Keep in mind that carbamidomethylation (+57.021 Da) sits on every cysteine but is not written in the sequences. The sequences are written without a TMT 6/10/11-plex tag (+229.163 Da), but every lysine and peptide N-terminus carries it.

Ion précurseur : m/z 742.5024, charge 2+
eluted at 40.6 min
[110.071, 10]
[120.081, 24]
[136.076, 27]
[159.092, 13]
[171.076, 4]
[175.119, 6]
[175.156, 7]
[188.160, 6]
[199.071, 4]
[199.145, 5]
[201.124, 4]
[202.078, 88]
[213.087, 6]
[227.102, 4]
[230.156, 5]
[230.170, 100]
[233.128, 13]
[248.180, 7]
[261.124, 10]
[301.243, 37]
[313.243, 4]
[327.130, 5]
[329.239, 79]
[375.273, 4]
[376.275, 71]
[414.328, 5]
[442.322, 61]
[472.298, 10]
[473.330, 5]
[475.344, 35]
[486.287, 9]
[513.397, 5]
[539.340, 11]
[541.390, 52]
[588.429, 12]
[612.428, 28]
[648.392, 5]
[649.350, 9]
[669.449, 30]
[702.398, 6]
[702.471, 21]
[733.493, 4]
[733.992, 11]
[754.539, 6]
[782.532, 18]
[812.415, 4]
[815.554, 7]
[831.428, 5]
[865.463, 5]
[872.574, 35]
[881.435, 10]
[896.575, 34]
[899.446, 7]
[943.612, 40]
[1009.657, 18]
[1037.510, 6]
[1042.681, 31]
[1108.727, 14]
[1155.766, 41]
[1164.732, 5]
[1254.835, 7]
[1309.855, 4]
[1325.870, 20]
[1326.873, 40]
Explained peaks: 376.28 y1 +K | 475.34 y2 +V | 588.43 y3 +I | 702.47 y4 +N | 815.55 y5 +L | 872.57 y6 +G | 943.61 y7 +A | 1042.68 y8 +V | 1155.77 y9 +I | 329.24 b1 +V | 442.32 b2 +I | 541.39 b3 +V | 612.43 b4 +A | 669.45 b5 +G | 782.53 b6 +L | 896.58 b7 +N | 1009.66 b8 +I | 1108.73 b9 +V | 301.24 a1 | 414.33 a2 | 513.40 a3 | 754.54 a6 | 733.49 prec-H2O^2 | 733.99 prec-NH3^2 | 230.17 intact tag
Putative IDs:
  VIVAGLNIVK (confidence 99%)
Elemental formula: C64[13C]8H128N14[15N]2O16
Theoretical neutral mass: 1482.9903 Da
From protein: Large ribosomal subunit protein uL24 (rplX, A0A1Z3W7E4)
Stretches of unproven order: none

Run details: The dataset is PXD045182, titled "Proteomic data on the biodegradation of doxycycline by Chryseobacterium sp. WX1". Material from Chryseobacterium sp. P567 was analysed. Experimental condition: strain: WX1; material: cells; time: 24 h; medium: doxycycline degradation medium. Cleaved with trypsin. The instrument was Orbitrap Exploris 480, and the fragmentation method was HCD.